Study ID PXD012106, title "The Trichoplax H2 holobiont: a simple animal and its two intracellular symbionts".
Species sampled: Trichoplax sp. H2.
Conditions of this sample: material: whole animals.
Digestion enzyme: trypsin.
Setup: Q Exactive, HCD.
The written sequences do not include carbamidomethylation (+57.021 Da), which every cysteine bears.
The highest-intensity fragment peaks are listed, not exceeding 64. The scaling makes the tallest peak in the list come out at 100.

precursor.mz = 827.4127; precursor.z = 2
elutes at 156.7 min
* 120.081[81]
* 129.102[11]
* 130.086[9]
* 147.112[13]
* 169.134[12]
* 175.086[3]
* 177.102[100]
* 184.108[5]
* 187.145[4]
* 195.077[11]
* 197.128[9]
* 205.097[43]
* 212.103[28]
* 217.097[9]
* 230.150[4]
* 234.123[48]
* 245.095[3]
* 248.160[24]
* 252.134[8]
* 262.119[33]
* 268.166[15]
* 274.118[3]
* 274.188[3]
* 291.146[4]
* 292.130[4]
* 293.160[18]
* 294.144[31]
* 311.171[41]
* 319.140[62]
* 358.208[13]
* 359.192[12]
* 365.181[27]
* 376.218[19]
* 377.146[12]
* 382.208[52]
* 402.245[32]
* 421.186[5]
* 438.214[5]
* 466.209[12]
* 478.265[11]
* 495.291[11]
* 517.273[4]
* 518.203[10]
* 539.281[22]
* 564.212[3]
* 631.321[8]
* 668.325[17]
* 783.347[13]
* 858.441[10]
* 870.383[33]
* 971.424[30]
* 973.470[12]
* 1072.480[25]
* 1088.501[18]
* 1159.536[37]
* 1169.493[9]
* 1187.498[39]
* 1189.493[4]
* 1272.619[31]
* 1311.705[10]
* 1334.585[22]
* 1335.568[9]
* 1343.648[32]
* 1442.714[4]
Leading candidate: NPVAIADDNINDQRV
Chance of being right: 99%
Lower-ranked matches: nothing close
Explained intensity: 35% | Bond coverage: 11 of 14 | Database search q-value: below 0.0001 | Source protein: ADAM10 endopeptidase (TRIADDRAFT_52298, B3RMA9) | Protein positions: 644-658 | Neutral mass: 1652.811 Da
Labelled peaks:
a2 184.108
b2-NH3 195.077
b2 212.103
PVA internal 268.166
y2 274.188
b3-H2O 293.160
b3-NH3 294.144
b3 311.171
b4-NH3 365.181
b4 382.208
y3 402.245
b5-NH3 478.265
b5 495.291
y4 517.273
y5 631.321
y7 858.441
y8 973.470
y9 1088.501
y10 1159.536
y11 1272.619
y12 1343.648
y13 1442.714
Probably mixed in: GFNFDTTSDEYQTK (2+), giving y1 147.112, b2 205.097, y2 248.160, b3 319.140, y3 376.218, b4 466.209, y4 539.281, y5 668.325, y6 783.347, y7 870.383, y8 971.424, y9 1072.480, y10 1187.498